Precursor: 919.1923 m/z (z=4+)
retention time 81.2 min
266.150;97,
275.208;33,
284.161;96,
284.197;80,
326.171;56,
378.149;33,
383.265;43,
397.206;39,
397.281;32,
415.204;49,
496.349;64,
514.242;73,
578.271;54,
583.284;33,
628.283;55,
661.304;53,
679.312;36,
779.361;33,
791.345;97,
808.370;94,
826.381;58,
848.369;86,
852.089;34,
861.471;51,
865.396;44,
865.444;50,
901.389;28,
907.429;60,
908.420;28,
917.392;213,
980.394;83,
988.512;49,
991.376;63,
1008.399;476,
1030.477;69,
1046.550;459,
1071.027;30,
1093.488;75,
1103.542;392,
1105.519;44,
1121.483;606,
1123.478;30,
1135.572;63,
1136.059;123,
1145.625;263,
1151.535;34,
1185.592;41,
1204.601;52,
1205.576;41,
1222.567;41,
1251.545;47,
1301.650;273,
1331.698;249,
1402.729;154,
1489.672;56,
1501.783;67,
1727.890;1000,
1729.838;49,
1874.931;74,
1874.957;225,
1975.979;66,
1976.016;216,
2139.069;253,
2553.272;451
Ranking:
1. GYGHVNYGC[Carbamidomethyl]IPSVMYTFPEVAWVGQSEQELKK | 99%
Mods: carbamidomethylation on C9; Calculated monoisotopic mass: 3672.7381 Da; Mass error: +0.5 ppm; Backbone bonds with an ion: 17 of 31; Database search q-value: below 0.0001; Protein match: Dihydrolipoyl dehydrogenase (SMACR_08297, A0A8S8ZJB7); Protein positions: 376-407; Organism: Sordaria macrospora; Precursor neutral mass: 3672.740 Da; Residues whose order the peaks leave open: G1-V5, P11-V13, P18-V20, G24-Q25, S26-L30
Fragment ions: internal-PSV-H2O (266.15) | y(2) (275.21) | internal-PSV (284.16) | internal-PEV (326.17) | internal-PEVA (397.21) | internal-PSVM (415.20) | b(5) (514.24) | internal-PEVAW (583.28) | b(6) (628.28) | internal-PSVMYT (679.31) | b(7) (791.35) | b(8) (848.37) | y(7) (861.47) | y(17)²⁺ (988.51) | b(9)-NH3 (991.38) | b(9) (1008.40) | y(9) (1046.55) | a(10) (1093.49) | b(10) (1121.48) | y(19)²⁺ (1135.57) | y(10) (1145.63) | y(11) (1331.70) | y(12) (1402.73) | y(15) (1727.89) | y(16) (1874.96) | y(17) (1976.02) | y(18) (2139.07) | y(22) (2553.27)

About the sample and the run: The sample derives from Sordaria macrospora. Experimental condition: strain: R19027 (wild type); genotype: wild type; genome: PRJNA391581; material: mycelium; time: 7 days; medium: BMM liquid medium; method: trypsin digestion, pH 8. Proteolysis was carried out with trypsin.